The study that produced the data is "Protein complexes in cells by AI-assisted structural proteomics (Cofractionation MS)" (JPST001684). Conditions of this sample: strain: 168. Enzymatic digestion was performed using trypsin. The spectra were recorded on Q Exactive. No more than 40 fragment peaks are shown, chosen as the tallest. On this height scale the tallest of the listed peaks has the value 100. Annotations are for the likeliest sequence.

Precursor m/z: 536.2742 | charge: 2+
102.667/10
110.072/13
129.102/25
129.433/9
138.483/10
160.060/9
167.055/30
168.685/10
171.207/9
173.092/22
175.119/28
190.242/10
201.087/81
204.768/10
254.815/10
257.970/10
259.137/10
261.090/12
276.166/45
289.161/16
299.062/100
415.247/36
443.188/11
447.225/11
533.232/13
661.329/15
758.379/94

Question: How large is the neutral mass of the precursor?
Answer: By the relation M = (m/z − 1.00728) × 2, M is 1070.534 Da.

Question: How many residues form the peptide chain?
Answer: Peptide length = 9 residues.

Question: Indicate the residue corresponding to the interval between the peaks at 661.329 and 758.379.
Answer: The distance between the peaks is 97.050, which fits the residue mass of proline (P), 97.053.

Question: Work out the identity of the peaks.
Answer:
| m/z | ion |
|---|---|
| 173.09 | a2 |
| 175.12 | y1 |
| 201.09 | b2 |
| 289.16 | y2 |
| 533.23 | y4 |
| 661.33 | y5 |
| 758.38 | y6 |

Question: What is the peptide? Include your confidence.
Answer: AELPKDENR
Probability: 0.99
Competing matches: none

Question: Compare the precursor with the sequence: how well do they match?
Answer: The error is -1.7 ppm relative to the theoretical m/z of 536.2751.

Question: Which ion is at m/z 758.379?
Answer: Identity of m/z 758.379: y6 - the last 6 residues (PKDENR), charge 1+.

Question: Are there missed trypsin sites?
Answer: The number of missed sites is 1: after K5.

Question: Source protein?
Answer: Fe(3+)-citrate-binding protein YfmC (yfmC, O34348), residues 189 to 197.